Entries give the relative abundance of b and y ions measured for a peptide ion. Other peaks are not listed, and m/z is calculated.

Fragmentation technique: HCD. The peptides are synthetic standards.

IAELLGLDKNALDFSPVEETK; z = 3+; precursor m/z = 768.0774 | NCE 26
881.9465 / 999 <y16++>
702.3668 / 859 <y6>
1051.4943 / 799 <y9>
314.1711 / 709 <b3>
427.2551 / 569 <b4>
789.3989 / 569 <y7>
938.4885 / 569 <y17++>
936.4673 / 490 <y8>
185.1284 / 410 <b2>
1138.6466 / 310 <b11>
1059.5519 / 270 <y19++>
995.0306 / 220 <y18++>
540.3392 / 210 <b5>
1164.5782 / 190 <y10>
351.6871 / 180 <y6++>
683.8824 / 170 <b13++>
1095.0704 / 170 <y20++>
569.8270 / 160 <b11++>
248.1605 / 130 <y2>
796.8937 / 130 <y14++>
506.2457 / 120 <y4>
534.3084 / 110 <b10++>
597.3607 / 100 <b6>
853.4358 / 100 <y15++>
1366.7577 / 90 <b13>
377.2031 / 80 <y3>
739.3803 / 80 <y13++>
1349.6583 / 80 <y12>
825.4716 / 70 <b8>
1067.6095 / 70 <b10>
1235.6154 / 70 <y11>
395.2031 / 60 <y7++>
710.4447 / 60 <b7>
605.3141 / 50 <y5>
953.5666 / 50 <b9>
1251.7307 / 50 <b12>
147.1128 / 40 <y1>
468.7373 / 30 <y8++>
626.3690 / 30 <b12++>
757.4167 / 20 <b14++>
800.9327 / 20 <b15++>
1600.8582 / 20 <b15>

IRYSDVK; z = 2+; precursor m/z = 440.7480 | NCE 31
635.3148 / 999 <b5>
147.1128 / 280 <y1>
246.1812 / 230 <y2>
734.3832 / 140 <b6>
270.1924 / 30 <b2>
318.1610 / 20 <b5++>
520.2878 / 20 <b4>
611.3035 / 20 <y5>

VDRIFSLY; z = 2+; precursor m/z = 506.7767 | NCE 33
182.0812 / 999 <y1>
718.3882 / 859 <b6>
831.4723 / 629 <b7>
631.3562 / 180 <b5>
371.2037 / 130 <b3>
295.1652 / 110 <y2>
484.2878 / 70 <b4>
913.4778 / 70 <y7>
359.6978 / 30 <b6++>
798.4509 / 30 <y6>
215.1026 / 10 <b2>

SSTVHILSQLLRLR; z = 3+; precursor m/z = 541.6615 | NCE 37
624.8986 / 999 <y10++>
556.3691 / 699 <y9++>
499.8271 / 509 <y8++>
674.4328 / 230 <y11++>
724.9567 / 200 <y12++>
175.1190 / 160 <y1>
443.2851 / 100 <y7++>
998.6469 / 70 <y8>
276.1190 / 60 <b3>
512.2463 / 60 <b5>
175.0713 / 50 <b2>
768.4727 / 50 <y13++>
288.2030 / 40 <y2>
885.5629 / 40 <y7>

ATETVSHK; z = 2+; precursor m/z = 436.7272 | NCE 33
571.3198 / 999 <y5>
700.3624 / 919 <y6>
371.2037 / 689 <y3>
284.1717 / 440 <y2>
173.0921 / 430 <b2>
470.2722 / 320 <y4>
147.1128 / 300 <y1>
401.2087 / 170 <y7++>
801.4101 / 170 <y7>
286.1635 / 40 <y5++>
350.6848 / 40 <y6++>
302.1347 / 30 <b3>
403.1823 / 20 <b4>

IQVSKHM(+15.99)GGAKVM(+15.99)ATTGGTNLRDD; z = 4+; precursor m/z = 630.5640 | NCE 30
760.0353 / 999 <y22+++>
242.1499 / 446 <b2>
847.3904 / 298 <y8>
727.0125 / 287 <y21+++>
802.7215 / 213 <y23+++>
948.4381 / 202 <y9>
655.3035 / 106 <y19+++>
790.3690 / 106 <y7>
632.2998 / 96 <y5>
733.3475 / 96 <y6>
840.4045 / 85 <y17++>
1049.4858 / 85 <y10>
913.9222 / 64 <y18++>
982.4517 / 64 <y19++>
518.2569 / 53 <y4>
1120.5229 / 53 <y11>
134.0448 / 42 <y1>
341.2183 / 42 <b3>
405.1729 / 42 <y3>
705.6943 / 42 <b21+++>
524.6060 / 32 <b15+++>
698.0018 / 32 <y20+++>
786.4053 / 32 <b15++>
249.0717 / 21 <y2>
474.7227 / 21 <y9++>
316.6536 / 11 <y5++>
558.2885 / 11 <b16+++>

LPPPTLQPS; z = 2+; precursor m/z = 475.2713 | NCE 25
203.1026 / 999 <y2>
747.4399 / 679 <b7>
619.3813 / 110 <b6>
506.2973 / 90 <b5>
739.3985 / 90 <y7>
211.1441 / 70 <b2>
106.0499 / 60 <y1>

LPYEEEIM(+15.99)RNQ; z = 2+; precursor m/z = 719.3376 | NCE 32
1064.4677 / 999 <y8>
662.7955 / 952 <y10++>
1227.5310 / 827 <y9>
261.1194 / 796 <y2>
935.4251 / 780 <y7>
211.1441 / 718 <b2>
806.3825 / 531 <y6>
564.2559 / 484 <y4>
677.3399 / 343 <y5>
503.2500 / 328 <b4>
417.2205 / 265 <y3>
147.0764 / 172 <y1>
761.3352 / 125 <b6>
1324.5837 / 125 <y10>
374.2074 / 109 <b3>

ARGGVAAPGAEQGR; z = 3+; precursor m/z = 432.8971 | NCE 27
357.6801 / 999 <y7++>
583.3311 / 649 <b7>
617.3002 / 440 <y6>
714.3529 / 360 <y7>
512.2939 / 350 <b6>
560.2787 / 130 <y5>
360.1990 / 90 <y3>
489.2416 / 90 <y4>
441.2568 / 40 <b5>
737.4053 / 40 <b9>
232.1404 / 20 <y2>
256.6506 / 20 <b6++>
175.1190 / 10 <y1>
292.1692 / 10 <b7++>
393.1987 / 10 <y8++>

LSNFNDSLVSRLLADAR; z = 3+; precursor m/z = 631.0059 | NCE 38
246.1561 / 999 <y2>
600.8566 / 599 <y11++>
715.3915 / 400 <y13++>
889.4632 / 370 <y16++>
658.3701 / 310 <y12++>
788.9257 / 310 <y14++>
845.9472 / 260 <y15++>
175.1190 / 220 <y1>
201.1234 / 150 <b2>
500.7986 / 120 <y9++>
557.3406 / 90 <y10++>
432.2201 / 80 <y4>
451.2643 / 80 <y8++>
545.3042 / 60 <y5>
361.1830 / 50 <y3>
315.1663 / 40 <b3>
407.7483 / 30 <y7++>

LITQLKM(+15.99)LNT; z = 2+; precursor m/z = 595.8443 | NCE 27
964.5132 / 999 <y8>
227.1754 / 739 <b2>
622.3229 / 330 <y5>
735.4069 / 330 <y6>
957.5801 / 270 <b8>
482.7602 / 190 <y8++>
863.4655 / 180 <y7>
234.1084 / 160 <y2>
328.2231 / 160 <b3>
456.2816 / 140 <b4>
844.4961 / 140 <b7>
536.3152 / 110 <b9++>
569.3657 / 110 <b5>
120.0655 / 100 <y1>
1071.6230 / 70 <b9>
422.7517 / 60 <b7++>
697.4607 / 50 <b6>
1077.5973 / 50 <y9>
494.2279 / 30 <y4>
347.1925 / 20 <y3>
432.2364 / 20 <y7++>
479.2937 / 20 <b8++>
539.3022 / 20 <y9++>